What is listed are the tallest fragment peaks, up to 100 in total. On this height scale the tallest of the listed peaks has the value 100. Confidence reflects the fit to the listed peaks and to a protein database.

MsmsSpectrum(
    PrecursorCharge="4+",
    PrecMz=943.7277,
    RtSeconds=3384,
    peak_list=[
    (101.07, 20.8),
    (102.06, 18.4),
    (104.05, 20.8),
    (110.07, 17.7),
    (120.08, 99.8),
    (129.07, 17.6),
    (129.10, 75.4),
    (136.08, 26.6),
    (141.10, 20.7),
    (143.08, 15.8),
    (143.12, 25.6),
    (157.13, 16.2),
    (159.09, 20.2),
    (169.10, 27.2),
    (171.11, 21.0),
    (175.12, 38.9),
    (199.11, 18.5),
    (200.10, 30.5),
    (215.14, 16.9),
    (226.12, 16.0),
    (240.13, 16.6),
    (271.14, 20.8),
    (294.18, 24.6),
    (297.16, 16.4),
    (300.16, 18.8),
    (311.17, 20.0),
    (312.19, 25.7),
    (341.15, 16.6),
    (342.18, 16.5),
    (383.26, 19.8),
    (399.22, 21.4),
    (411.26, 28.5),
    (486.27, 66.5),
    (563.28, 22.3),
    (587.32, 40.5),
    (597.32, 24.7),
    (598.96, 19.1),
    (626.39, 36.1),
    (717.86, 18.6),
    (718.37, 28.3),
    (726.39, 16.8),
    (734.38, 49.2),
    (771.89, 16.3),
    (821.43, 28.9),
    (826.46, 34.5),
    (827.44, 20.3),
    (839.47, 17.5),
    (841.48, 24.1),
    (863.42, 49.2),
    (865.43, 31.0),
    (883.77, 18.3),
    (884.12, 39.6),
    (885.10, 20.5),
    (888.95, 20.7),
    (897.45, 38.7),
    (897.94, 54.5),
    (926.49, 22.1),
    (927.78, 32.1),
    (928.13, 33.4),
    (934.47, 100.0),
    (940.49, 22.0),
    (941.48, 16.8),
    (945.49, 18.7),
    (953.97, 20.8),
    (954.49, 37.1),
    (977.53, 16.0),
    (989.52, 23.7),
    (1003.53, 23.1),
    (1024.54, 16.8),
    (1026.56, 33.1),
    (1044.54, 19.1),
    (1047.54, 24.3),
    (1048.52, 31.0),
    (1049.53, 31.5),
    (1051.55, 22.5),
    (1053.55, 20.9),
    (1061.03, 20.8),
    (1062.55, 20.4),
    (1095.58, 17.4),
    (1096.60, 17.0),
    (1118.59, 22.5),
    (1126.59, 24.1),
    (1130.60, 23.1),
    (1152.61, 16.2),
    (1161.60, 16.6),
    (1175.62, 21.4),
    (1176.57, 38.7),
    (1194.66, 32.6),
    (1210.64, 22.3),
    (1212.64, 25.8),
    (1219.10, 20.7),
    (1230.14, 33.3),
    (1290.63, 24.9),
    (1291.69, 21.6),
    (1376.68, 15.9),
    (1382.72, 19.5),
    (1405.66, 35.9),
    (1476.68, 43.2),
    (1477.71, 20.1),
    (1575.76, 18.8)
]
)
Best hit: GIEVKVPSSEVTEADVEEALNSLAEQIAEFTPVDR
ID confidence: 0.90
Runners-up: nothing close
Theoretical neutral mass: 3770.8738 Da
Mass error: +2.1 ppm
Explained intensity: 26%
Cleavages seen: 13 of 34
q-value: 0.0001
From protein: Trigger factor (tig, B2UQZ3)
Residues: 122-156
Precursor neutral mass: 3770.882 Da
Ions assigned: 101.07 imm Q; 102.06 imm E; 120.08 imm F; 143.12 a2; 171.11 b2; 175.12 y1; 300.16 b3; 399.22 b4; 486.27 y4; 587.32 y5; 626.39 b6; 734.38 y6; 863.42 y7; 934.47 y8; 1026.56 b10; 1047.54 y9; 1175.62 y10; 1290.63 b25-NH3(2+)

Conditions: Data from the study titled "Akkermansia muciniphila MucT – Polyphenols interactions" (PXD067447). Source species: Akkermansia muciniphila ATCC BAA-835. Sample details: strain: MucT (ATCC BAA-835); material: cells; medium: basal medium; treatment: vehicle control; time: 12 h. enzyme=trypsin. Instrument used: Orbitrap Exploris 480. Fragmentation used: HCD.